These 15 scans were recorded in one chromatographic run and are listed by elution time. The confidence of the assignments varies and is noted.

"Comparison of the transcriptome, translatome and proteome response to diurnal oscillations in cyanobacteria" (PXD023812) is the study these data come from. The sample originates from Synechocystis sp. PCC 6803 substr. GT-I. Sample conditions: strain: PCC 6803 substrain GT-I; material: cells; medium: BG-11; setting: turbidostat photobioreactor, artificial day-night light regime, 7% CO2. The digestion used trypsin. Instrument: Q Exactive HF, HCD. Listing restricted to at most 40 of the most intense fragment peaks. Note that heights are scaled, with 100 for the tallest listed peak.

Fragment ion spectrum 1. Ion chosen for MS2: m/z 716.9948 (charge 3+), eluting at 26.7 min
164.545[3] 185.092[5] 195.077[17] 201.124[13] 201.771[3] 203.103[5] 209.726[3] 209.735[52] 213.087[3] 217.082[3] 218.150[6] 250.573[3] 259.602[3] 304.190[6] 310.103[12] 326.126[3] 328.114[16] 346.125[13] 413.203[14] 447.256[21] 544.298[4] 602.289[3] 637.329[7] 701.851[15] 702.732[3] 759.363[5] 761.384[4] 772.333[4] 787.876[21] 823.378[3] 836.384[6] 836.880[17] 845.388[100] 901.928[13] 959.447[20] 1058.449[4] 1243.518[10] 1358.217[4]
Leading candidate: ETDIN[+0.9840]GDEADRGIQADTQAK via the M+1 peak [90%]
PTMs: deamidation on N5
Bonds covered: 11 of 19
Organism: Synechocystis sp.
Interpreted peaks: 218.150 y2, 447.256 y4, 761.384 y7, 544.298 y10++, 637.329 y12++, 701.851 y13++, 759.363 y14++, 787.876 y15++, 845.388 y16++, 901.928 y17++, 959.447 y18++, 346.125 b3, 201.124 y2-NH3, 836.384 y16-H2O++, 836.880 y16-NH3++, 213.087 b2-H2O, 328.114 b3-H2O, 203.103 a2, 217.082 int TD

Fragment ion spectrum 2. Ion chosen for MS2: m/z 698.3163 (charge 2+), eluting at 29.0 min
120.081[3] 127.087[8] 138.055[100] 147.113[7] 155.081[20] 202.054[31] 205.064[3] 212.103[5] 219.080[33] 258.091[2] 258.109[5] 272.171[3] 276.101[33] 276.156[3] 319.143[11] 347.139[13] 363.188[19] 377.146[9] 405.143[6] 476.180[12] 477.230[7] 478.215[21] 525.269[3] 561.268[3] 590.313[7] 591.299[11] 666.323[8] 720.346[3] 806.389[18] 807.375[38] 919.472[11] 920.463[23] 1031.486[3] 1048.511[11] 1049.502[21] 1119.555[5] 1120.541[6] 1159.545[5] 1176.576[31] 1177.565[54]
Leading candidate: AM[+15.9949]GAEISELN[+0.9840]SEK [98%]
PTMs: oxidation on M2 and deamidation on N10
Bonds covered: 11 of 12
Organism: Synechocystis sp.
Interpreted peaks: 147.113 y1, 276.156 y2, 363.188 y3, 478.215 y4, 591.299 y5, 720.346 y6, 807.375 y7, 920.463 y8, 1049.502 y9, 1120.541 y10, 1177.565 y11, 219.080 b2, 276.101 b3, 347.139 b4, 476.180 b5, 1031.486 y9-H2O, 1159.545 y11-H2O, 155.081 b2-CH4SO, 212.103 b3-CH4SO, 258.091 b3-H2O, 525.269 b6-CH4SO, 319.143 a4, 666.323 precursor-CH4SO++, 205.064 int M[+15.9949]G, 258.109 int GAE, 405.143 int M[+15.9949]GAE

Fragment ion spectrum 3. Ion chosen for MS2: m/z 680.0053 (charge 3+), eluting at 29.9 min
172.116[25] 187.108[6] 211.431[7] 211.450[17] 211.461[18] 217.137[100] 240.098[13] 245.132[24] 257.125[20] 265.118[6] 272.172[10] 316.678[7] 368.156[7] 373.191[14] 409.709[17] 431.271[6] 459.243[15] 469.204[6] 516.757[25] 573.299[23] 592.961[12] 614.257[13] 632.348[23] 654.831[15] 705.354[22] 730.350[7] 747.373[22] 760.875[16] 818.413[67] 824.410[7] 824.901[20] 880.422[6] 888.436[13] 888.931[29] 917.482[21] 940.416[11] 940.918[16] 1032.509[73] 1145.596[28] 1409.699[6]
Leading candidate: MIQQQTYLN[+0.9840]VADNSGARK [99%]
PTMs: deamidation on N9
Bonds covered: 11 of 17
Organism: Synechocystis sp.
Interpreted peaks: 431.271 y4, 632.348 y6, 316.678 y6++, 747.373 y7, 818.413 y8, 409.709 y8++, 917.482 y9, 459.243 y9++, 1032.509 y10, 516.757 y10++, 1145.596 y11, 573.299 y11++, 654.831 y12++, 1409.699 y13, 705.354 y13++, 245.132 b2, 373.191 b3, 730.350 b6, 760.875 y14-NH3++, 824.410 y15-H2O++, 824.901 y15-NH3++, 888.436 y16-H2O++, 888.931 y16-NH3++, 217.137 a2, 257.125 int QQ, 265.118 int TY

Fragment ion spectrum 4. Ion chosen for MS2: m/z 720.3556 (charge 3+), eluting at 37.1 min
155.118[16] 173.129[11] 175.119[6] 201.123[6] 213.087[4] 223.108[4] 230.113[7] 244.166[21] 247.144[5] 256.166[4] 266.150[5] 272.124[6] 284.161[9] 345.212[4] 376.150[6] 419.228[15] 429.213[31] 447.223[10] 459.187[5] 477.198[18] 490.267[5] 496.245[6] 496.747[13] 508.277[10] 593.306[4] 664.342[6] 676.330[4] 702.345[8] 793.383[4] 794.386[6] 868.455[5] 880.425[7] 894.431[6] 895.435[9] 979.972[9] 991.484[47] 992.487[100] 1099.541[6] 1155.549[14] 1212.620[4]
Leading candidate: TVAQGTYQAITMN[+0.9840]GREVYR [45%]
Interpreted peaks: 175.119 y1, 880.425 y15++, 979.972 y17++, 201.123 b2, 173.129 a2, 244.166 a3

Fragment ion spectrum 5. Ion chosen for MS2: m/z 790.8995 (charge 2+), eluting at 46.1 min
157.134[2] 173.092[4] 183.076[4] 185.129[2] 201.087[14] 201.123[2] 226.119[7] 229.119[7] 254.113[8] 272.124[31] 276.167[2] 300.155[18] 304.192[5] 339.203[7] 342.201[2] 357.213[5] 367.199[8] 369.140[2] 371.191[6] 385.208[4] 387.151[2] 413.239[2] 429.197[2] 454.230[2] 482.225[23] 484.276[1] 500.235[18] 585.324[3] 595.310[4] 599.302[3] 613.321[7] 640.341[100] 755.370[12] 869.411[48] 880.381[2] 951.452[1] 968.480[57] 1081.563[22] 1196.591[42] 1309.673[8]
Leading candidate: EAALDIVNDPN[-17.0265]GITR [70%]
Interpreted peaks: 276.167 y2, 640.341 y6, 755.370 y7, 869.411 y8, 968.480 y9, 1081.563 y10, 1196.591 y11, 1309.673 y12, 201.087 b2, 272.124 b3, 385.208 b4, 500.235 b5, 613.321 b6, 951.452 y9-NH3, 183.076 b2-H2O, 254.113 b3-H2O, 367.199 b4-H2O, 482.225 b5-H2O, 595.310 b6-H2O, 173.092 a2, 357.213 a4, 585.324 a6, 157.134 int AL-CO, 185.129 int AL, 201.123 int LD-CO, 229.119 int LD, 300.155 int ALD, 342.201 int LDI, 371.191 int AALD, 413.239 int ALDI

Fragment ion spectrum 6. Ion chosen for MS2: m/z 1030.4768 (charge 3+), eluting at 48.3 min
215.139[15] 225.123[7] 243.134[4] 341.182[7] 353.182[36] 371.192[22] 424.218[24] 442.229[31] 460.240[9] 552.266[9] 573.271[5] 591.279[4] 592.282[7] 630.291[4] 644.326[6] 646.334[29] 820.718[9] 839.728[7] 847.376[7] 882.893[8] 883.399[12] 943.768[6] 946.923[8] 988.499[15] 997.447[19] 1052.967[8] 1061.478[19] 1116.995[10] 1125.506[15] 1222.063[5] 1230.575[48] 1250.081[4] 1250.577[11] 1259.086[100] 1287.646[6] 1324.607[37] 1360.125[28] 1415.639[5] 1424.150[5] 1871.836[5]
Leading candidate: EIQAMGPLQQTQAMC[+57.0215]DLAN[+0.9840]RADTPLC[+57.0215]R [98%]
PTMs: carbamidomethylation on C15, deamidation on N19 and carbamidomethylation on C26
Bonds covered: 15 of 26
Organism: Synechocystis sp.
Interpreted peaks: 646.334 y5, 988.499 y8, 552.266 y9++, 1287.646 y11, 644.326 y11++, 847.376 y14++, 882.893 y15++, 946.923 y16++, 997.447 y17++, 1061.478 y18++, 1125.506 y19++, 1230.575 y21++, 1259.086 y22++, 1324.607 y23++, 1360.125 y24++, 1424.150 y25++, 243.134 b2, 371.192 b3, 442.229 b4, 573.271 b5, 630.291 b6, 1052.967 y18-NH3++, 1116.995 y19-NH3++, 1222.063 y21-NH3++, 1250.081 y22-H2O++, 1250.577 y22-NH3++, 1415.639 y25-NH3++, 225.123 b2-H2O, 353.182 b3-H2O, 424.218 b4-H2O, 215.139 a2, 883.399 y15++ iso1

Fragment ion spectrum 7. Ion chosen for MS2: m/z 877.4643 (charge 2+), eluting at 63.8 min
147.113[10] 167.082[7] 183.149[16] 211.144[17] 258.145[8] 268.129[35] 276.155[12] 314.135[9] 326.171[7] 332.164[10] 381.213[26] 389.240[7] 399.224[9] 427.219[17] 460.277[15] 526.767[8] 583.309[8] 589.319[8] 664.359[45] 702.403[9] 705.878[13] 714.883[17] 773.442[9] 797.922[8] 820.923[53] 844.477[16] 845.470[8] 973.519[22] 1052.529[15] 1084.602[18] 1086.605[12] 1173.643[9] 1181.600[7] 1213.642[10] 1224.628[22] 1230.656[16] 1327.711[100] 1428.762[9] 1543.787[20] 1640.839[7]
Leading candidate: IPS[+27.9949]TPGSLEAALEALEK [90%]
PTMs: formylation on S3
Bonds covered: 16 of 16
Organism: Synechocystis sp.
Interpreted peaks: 147.113 y1, 276.155 y2, 389.240 y3, 460.277 y4, 589.319 y5, 702.403 y6, 773.442 y7, 844.477 y8, 973.519 y9, 1086.605 y10, 1173.643 y11, 1230.656 y12, 1327.711 y13, 664.359 y13++, 1428.762 y14, 714.883 y14++, 1543.787 y15, 1640.839 y16, 820.923 y16++, 211.144 b2, 326.171 b3, 427.219 b4, 1052.529 b11, 258.145 y2-H2O, 1213.642 y12-NH3, 705.878 y14-H2O++, 183.149 a2, 399.224 a4, 314.135 int PS[+27.9949]T

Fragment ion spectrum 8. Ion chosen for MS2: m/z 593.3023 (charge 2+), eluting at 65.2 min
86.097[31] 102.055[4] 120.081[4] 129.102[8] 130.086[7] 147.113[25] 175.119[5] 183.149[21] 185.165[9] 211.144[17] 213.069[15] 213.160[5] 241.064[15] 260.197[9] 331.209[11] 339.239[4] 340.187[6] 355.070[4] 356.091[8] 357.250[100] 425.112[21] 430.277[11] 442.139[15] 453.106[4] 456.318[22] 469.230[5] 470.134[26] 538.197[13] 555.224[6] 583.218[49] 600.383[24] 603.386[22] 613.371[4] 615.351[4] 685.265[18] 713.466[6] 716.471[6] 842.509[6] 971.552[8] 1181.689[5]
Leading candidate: C[+39.9949]PDNLFVPLK [75%]
Interpreted peaks: 147.113 y1, 260.197 y2, 357.250 y3, 456.318 y4, 603.386 y5, 716.471 y6, 241.064 b2, 356.091 b3, 470.134 b4, 583.218 b5, 129.102 y1-H2O, 130.086 y1-NH3, 339.239 y3-H2O, 453.106 b4-NH3, 213.069 a2, 442.139 a4, 555.224 a5, 183.149 int PL-CO, 211.144 int PL, 86.097 imm(L/I), 120.081 imm(F)

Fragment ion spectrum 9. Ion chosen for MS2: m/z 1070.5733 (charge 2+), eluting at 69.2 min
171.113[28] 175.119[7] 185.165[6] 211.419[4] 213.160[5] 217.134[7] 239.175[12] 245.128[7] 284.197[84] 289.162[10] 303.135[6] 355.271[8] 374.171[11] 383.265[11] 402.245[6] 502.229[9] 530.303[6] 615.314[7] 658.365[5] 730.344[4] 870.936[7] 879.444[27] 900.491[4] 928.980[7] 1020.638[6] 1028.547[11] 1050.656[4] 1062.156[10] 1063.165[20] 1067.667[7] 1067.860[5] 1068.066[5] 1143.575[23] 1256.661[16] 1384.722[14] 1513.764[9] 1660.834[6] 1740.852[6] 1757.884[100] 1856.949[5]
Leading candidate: no reliable match

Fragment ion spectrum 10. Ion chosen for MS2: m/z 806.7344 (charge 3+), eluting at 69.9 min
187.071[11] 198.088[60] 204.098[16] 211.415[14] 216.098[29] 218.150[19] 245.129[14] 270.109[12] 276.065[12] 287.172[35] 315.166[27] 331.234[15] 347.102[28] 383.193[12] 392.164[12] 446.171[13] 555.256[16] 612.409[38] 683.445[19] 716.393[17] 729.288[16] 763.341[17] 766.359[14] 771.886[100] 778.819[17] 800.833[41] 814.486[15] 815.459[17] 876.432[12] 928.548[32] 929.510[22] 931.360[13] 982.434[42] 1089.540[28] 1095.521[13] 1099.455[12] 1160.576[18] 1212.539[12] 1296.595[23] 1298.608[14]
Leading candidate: C[+57.0215]DAVFLGLPN[+0.9840]GLAC[+57.0215]DMAPALLAK [90%]
PTMs: carbamidomethylation on C1, deamidation on N10 and carbamidomethylation on C14
Bonds covered: 13 of 22
Organism: Synechocystis sp.
Interpreted peaks: 218.150 y2, 331.234 y3, 612.409 y6, 683.445 y7, 814.486 y8, 929.510 y9, 1089.540 y10, 1160.576 y11, 771.886 y15++, 276.065 b2, 347.102 b3, 446.171 b4, 763.341 b7, 876.432 b8, 270.109 int PN[+0.9840]G, 383.193 int GLPN[+0.9840]

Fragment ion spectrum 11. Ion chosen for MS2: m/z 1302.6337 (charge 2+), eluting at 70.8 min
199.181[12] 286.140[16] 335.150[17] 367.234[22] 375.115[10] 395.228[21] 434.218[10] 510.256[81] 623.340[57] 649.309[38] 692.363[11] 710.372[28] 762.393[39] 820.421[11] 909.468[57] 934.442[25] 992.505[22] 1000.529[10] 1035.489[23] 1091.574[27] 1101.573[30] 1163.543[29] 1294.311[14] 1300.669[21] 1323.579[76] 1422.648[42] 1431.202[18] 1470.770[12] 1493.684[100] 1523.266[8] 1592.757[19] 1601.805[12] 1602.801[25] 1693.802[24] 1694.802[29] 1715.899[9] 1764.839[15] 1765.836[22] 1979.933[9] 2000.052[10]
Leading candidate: FDIVDTVTM[+15.9949]EDMQGMSLSDVLLK via the M+1 peak [25%] / FDIVDTVTMEDM[+15.9949]QGMSLSDVLLK via the M+1 peak [20%] / FDIVDTVTMEDMQGM[+15.9949]SLSDVLLK via the M+1 peak [15%]
The doubt is over which residue is modified.
Interpreted peaks for the leading candidate: 1694.802 y15-H2O

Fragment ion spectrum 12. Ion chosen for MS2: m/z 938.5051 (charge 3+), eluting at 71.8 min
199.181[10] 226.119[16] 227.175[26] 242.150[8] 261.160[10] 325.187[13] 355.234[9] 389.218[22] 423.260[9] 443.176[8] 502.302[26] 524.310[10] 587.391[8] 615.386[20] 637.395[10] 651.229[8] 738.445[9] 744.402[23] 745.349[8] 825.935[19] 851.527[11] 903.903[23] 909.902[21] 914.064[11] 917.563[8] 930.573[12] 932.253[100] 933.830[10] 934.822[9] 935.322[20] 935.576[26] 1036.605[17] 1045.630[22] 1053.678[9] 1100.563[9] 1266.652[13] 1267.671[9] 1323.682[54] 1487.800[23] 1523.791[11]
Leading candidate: FLQLLPQVTSYSIGN[+0.9840]DGQLTLTYLK [95%]
PTMs: deamidation on N15
Bonds covered: 13 of 24
Organism: Synechocystis sp.
Interpreted peaks: 423.260 y3, 524.310 y4, 637.395 y5, 738.445 y6, 851.527 y7, 1036.605 y9, 1266.652 y11, 1323.682 y12, 1523.791 y14, 261.160 b2, 389.218 b3, 502.302 b4, 615.386 b5, 587.391 a5, 325.187 int PQV, 355.234 int LQL

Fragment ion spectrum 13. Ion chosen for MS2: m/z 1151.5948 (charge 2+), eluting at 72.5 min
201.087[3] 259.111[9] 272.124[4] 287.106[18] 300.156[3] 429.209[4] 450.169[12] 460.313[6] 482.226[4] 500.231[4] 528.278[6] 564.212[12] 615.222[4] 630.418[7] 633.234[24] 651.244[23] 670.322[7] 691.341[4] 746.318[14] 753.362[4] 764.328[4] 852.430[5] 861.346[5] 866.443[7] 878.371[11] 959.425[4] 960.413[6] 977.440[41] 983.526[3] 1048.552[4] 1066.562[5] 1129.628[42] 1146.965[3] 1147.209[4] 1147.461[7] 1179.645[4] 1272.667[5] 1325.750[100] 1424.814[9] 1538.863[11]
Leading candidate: [+26.0157]-EMYNSLNVPVPGMVDAVTVLK [90%]
PTMs: an acetaldehyde adduct on the N-terminus
Bonds covered: 10 of 20
Organism: Synechocystis sp.
Interpreted peaks: 460.313 y4, 630.418 y6, 1129.628 y11, 1325.750 y13, 1424.814 y14, 1538.863 y15, 287.106 b2, 450.169 b3, 564.212 b4, 651.244 b5, 764.328 b6, 878.371 b7, 977.440 b8, 633.234 b5-H2O, 746.318 b6-H2O, 861.346 b7-NH3, 959.425 b8-H2O, 960.413 b8-NH3, 259.111 a2, 429.209 int NSLN

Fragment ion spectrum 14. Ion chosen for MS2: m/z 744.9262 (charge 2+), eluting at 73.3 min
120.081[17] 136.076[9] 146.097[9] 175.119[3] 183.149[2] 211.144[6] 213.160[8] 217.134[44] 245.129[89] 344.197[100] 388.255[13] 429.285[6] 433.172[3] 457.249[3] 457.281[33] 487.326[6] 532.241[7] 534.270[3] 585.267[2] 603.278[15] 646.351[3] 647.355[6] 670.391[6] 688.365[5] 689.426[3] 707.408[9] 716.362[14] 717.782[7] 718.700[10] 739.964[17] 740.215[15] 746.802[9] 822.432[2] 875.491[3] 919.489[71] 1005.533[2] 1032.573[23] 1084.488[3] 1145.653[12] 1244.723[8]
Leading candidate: [+26.0157]-AFVIIPDGYVALGK [85%]
PTMs: an acetaldehyde adduct on the N-terminus
Bonds covered: 8 of 13
Organism: Synechocystis sp.
Interpreted peaks: 388.255 y4, 487.326 y5, 707.408 y7, 822.432 y8, 919.489 y9, 1032.573 y10, 1145.653 y11, 1244.723 y12, 245.129 b2, 344.197 b3, 457.281 b4, 217.134 a2, 429.285 a4, 183.149 int IP-CO, 211.144 int IP, 213.160 int VI, 433.172 int PDGY, 532.241 int PDGYV, 603.278 int PDGYVA, 120.081 imm(F), 136.076 imm(Y)

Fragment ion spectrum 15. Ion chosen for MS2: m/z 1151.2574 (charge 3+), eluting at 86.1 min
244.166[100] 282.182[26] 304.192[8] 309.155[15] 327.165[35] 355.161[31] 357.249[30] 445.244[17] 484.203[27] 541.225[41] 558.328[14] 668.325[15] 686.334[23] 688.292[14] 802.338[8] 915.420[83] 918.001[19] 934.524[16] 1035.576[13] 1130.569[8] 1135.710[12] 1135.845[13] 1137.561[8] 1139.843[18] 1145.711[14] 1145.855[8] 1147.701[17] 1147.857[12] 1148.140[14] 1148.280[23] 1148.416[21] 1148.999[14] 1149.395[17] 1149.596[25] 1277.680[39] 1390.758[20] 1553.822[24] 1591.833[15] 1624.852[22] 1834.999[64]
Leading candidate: QGSVEGFNIN[+0.9840]GTLEGIPIAYIQNTTTFDIIPK [75%] / Q[+0.9840]GSVEGFNINGTLEGIPIAYIQNTTTFDIIPK [5%] / QGSVEGFN[+0.9840]INGTLEGIPIAYIQNTTTFDIIPK [5%]
Organism: Synechocystis sp.
Interpreted peaks for the leading candidate: 244.166 y2, 357.249 y3, 934.524 y8, 1035.576 y9, 1277.680 y11, 1390.758 y12, 1553.822 y13, 1624.852 y14, 1834.999 y16, 918.001 y16++, 355.161 b4-NH3, 484.203 b5-NH3, 541.225 b6-NH3, 688.292 b7-NH3, 802.338 b8-NH3, 915.420 b9-NH3, 282.182 int PIA, 445.244 int PIAY, 558.328 int PIAYI